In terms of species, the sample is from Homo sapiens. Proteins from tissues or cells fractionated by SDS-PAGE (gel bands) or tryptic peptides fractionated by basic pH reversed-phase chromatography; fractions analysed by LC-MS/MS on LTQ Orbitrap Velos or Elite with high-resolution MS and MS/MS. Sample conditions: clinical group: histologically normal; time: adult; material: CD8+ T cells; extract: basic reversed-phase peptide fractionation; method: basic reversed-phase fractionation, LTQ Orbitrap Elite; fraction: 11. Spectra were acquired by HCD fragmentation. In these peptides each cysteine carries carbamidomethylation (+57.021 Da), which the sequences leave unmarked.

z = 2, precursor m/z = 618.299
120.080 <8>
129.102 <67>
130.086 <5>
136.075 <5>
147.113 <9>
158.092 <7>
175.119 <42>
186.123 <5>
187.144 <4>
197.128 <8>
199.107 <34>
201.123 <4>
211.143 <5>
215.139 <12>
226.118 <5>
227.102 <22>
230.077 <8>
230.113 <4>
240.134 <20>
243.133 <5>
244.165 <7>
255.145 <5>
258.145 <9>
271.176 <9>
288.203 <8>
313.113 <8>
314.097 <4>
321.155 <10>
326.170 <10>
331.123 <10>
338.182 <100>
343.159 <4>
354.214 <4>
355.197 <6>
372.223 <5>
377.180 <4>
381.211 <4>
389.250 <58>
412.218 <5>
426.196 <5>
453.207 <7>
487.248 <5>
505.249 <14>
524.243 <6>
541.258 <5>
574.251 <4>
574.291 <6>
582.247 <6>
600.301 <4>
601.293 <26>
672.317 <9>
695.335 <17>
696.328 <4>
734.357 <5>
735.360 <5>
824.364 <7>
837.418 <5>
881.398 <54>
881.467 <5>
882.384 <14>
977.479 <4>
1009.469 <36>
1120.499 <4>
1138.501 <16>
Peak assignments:
175.119,y1 +R
338.182,y2 +Y
453.207,y3 +D
582.247,y4 +E
695.335,y5 +I
881.398,y7 +GE
505.249,y8^2 +K
227.102,b2 +PE
355.197,b3 +K
412.218,b4 +G
541.258,b5 +E
158.092,y1-17
321.155,y2-17
199.107,a2
186.123,int(KG)
215.139,int(EI-28)
240.134,int(EK-18)
243.133,int(EI)
258.145,int(EK)
136.075,Imm-Y
Sequence: PEKGEIEDYR
Probability: 99%
PTMs: none; Formula: C53H82N14O20; Monoisotopic mass: 1234.5830 Da; Share of listed intensity explained: 47%; Bond coverage: 8 of 9; Source protein: Polyribonucleotide nucleotidyltransferase 1, mitochondrial (PNPT1, Q8TCS8); Protein positions: 519-528; Organism: Homo sapiens; Residues whose order the peaks leave open: P1-E2